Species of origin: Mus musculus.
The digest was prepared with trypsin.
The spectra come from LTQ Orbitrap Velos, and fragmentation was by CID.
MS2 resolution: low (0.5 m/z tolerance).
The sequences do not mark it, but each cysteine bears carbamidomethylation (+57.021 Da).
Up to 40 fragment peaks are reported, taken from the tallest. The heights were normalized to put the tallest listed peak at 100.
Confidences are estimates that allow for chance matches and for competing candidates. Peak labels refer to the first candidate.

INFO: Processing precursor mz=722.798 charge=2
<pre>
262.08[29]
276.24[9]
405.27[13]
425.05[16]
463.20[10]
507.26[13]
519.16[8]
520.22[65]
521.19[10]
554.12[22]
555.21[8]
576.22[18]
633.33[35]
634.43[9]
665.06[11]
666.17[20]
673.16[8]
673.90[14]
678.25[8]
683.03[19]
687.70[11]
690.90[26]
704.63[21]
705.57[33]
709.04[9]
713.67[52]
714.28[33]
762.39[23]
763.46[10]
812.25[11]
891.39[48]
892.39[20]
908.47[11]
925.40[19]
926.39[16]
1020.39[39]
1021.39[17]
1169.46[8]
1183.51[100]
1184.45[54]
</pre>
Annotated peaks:
276.24  y2
405.27  y3
520.22  y4
633.33  y5
762.39  y6
891.39  y7
1020.39  y8
1183.51  y9
262.08  b2
425.05  b3
554.12  b4
812.25  b6
925.40  b7
1169.46  b9
666.17  b5-NH3
713.67  prec-H2O(2+)
521.19  y4+i
555.21  b4+i
634.43  y5+i
763.46  y6+i
892.39  y7+i
1021.39  y8+i
1184.45  y9+i
Likeliest peptide: NM[Oxidation]YEEEIN[Deamidated]ETR
Match probability: 98%
Mods: oxidation on M2 and deamidation on N8 | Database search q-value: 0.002 | From protein: Lamin-B1 (Lmnb1, P14733) | Taxon: Mus musculus | Measured neutral mass: 1443.581 Da